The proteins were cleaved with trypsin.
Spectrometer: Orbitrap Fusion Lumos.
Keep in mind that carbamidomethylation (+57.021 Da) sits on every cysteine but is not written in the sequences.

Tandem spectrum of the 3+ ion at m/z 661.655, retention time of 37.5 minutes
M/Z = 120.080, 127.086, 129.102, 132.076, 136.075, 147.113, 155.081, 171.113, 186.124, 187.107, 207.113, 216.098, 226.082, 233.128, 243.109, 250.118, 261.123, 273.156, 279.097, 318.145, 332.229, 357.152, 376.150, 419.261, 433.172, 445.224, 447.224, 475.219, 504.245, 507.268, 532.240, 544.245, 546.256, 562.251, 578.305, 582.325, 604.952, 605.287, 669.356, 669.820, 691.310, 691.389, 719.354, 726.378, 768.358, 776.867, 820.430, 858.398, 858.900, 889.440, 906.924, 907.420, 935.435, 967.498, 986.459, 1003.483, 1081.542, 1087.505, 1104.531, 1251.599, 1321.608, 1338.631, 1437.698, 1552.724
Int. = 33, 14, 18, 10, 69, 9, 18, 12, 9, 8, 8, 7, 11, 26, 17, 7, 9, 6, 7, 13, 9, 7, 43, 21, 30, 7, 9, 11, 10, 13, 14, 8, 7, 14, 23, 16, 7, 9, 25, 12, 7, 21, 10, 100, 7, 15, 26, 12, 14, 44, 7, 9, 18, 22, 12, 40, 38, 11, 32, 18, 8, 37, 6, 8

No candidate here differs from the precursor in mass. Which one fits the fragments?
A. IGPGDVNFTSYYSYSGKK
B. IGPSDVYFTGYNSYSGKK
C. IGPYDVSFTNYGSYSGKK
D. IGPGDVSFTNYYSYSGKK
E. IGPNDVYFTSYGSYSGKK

It's C: IGPYDVSFTNYGSYSGKK. b and y ions matched: 9 for A, 12 for B, 22 for C, 9 for D and 12 for E.

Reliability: confident, 99%
Ions assigned: y7 = 726.378 | immonium Y = 136.075 | y8 = 889.440 | internal PYD = 376.150 | y9 = 1003.483 | y12 = 1338.631 | immonium F = 120.080 | y10 = 1104.531 | internal GPYD = 433.172 | internal PY-CO = 233.128 | y6 = 669.356 | y4 = 419.261 | y11 = 1251.599 | y1-H2O = 129.102 | y17++ = 935.435 | internal GP = 155.081 | y5 = 582.325 | y14++ = 776.867 | y15++ 13C = 858.900 | internal GP-CO = 127.086 | internal PYDVS = 562.251 | internal GPY = 318.145 | y9-NH3 = 986.459 | y12++ = 669.820 | b2 = 171.113 | y15++ = 858.398 | internal PYDV = 475.219 | y10-NH3 = 1087.505 | y13++ = 719.354 | y3 = 332.229 | y1 = 147.113 | y16++ 13C = 907.420 | y16+++ 13C = 605.287 | internal GK = 186.124 | internal PY = 261.123 | y12-NH3 = 1321.608 | internal VS = 187.107 | y14 = 1552.724 | internal YD = 279.097 | b5 = 546.256 | y8++ = 445.224 | internal TN = 216.098 | y16+++ = 604.952 | y16++ = 906.924 | y14-NH3++ = 768.358 | y13 = 1437.698 | internal SGK = 273.156
Likely interfering peptide: NQNFELAANFR (2+, m/z 662.32): b2 = 243.109 | b3 = 357.152 | y4 = 507.268 | y5 = 578.305 | y6 = 691.389 | y7 = 820.430 | y8 = 967.498 | y9 = 1081.542